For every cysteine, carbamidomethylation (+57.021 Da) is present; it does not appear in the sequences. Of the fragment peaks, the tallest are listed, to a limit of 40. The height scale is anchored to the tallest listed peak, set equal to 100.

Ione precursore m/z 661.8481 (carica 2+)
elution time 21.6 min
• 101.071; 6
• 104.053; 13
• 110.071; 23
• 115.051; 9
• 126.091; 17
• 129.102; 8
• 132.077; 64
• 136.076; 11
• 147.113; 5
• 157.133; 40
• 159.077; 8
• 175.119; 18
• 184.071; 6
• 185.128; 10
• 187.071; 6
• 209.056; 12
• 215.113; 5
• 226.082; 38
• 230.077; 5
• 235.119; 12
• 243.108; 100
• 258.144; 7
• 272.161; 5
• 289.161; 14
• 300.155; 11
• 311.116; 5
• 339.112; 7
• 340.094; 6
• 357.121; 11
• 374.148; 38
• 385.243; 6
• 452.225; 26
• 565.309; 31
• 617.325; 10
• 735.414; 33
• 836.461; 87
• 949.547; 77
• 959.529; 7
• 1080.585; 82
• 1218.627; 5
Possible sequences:
* NQMLTK[+42.0106]LYNR (99%)
Modifications: acetylation on K6 | Molecular formula: C57H95N17O17S | Theoretical neutral mass: 1321.6813 Da | Error: +0.3 ppm | Explained intensity: 70% | Neutral mass: 1321.682 Da | Residues whose order the peaks leave open: N1-Q2
Ion assignments: 101.071 imm. Q, 104.053 imm. M, 126.091 imm. K(ac)-NH3, 136.076 imm. Y, 175.119 y1, 215.113 a2, 226.082 b2-NH3, 243.108 b2, 272.161 int TK[+42.0106], 289.161 y2, 357.121 b3-NH3, 374.148 b3, 385.243 int LTK[+42.0106], 452.225 y3, 565.309 y4, 735.414 y5, 836.461 y6, 949.547 y7, 1080.585 y8

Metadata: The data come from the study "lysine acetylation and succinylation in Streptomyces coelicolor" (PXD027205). Derived from Streptomyces coelicolor. Recorded for this sample: strain: M145; material: mycelium cells; medium: TSB with 50 mM glucose; time: log phase, 2 days. The proteins had been digested by trypsin. Peptides were fragmented with HCD and the spectra were recorded on Q Exactive HF-X.